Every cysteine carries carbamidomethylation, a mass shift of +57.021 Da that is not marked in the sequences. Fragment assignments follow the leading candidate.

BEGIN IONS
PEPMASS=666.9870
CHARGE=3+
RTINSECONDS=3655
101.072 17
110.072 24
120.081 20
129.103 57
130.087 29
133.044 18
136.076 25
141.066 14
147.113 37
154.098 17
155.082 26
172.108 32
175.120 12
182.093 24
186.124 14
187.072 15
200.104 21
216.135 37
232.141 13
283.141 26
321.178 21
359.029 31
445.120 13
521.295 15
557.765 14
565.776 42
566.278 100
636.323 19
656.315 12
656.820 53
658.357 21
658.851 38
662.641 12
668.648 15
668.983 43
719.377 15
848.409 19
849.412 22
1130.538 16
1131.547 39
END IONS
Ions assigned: none made
Ranked matches: no confident match
Measured neutral mass: 1997.939 Da

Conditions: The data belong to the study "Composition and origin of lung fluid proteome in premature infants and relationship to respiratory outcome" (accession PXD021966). Organism of origin: Homo sapiens. The sample: material: blood plasma; clinical group: intubated premature infant with lung injury. Cleavage enzyme: trypsin. Mass spectrometer Q Exactive, fragmentation HCD.